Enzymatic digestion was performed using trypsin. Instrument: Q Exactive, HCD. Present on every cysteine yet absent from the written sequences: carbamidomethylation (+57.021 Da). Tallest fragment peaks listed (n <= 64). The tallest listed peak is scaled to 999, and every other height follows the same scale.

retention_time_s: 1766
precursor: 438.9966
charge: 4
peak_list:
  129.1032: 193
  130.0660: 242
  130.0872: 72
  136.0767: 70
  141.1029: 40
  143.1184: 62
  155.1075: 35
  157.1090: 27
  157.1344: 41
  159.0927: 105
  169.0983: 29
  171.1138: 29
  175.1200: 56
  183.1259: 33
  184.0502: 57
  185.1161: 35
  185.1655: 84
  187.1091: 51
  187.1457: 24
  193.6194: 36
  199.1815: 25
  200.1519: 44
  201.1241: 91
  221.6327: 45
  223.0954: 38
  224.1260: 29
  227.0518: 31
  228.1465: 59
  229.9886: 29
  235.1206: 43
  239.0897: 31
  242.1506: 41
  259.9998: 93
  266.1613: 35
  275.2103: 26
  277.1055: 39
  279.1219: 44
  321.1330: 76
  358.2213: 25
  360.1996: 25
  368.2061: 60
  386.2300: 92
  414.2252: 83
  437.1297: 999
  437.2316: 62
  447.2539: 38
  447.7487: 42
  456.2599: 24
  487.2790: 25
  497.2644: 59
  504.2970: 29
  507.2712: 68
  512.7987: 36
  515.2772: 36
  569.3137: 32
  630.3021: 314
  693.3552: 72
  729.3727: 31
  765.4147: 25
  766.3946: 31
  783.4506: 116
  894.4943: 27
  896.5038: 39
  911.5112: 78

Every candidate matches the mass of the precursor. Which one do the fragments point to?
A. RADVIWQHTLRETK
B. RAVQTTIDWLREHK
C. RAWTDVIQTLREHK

Answer: C, RAWTDVIQTLREHK.

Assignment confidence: 0.99
Peak identities: 630.30 = b5, 129.10 = y1-H2O, 783.45 = y6, 159.09 = imm(W), 386.23 = a3, 414.23 = b3, 911.51 = y7, 130.09 = y1-NH3, 497.26 = b4-H2O, 228.15 = b2, 200.15 = a2, 447.75 = y7-NH3++, 447.25 = y11+++, 515.28 = b4, 512.80 = y8++, 266.16 = y2-H2O, 569.31 = y4, 729.37 = b6, 894.49 = y7-NH3, 487.28 = a4, 456.26 = y7++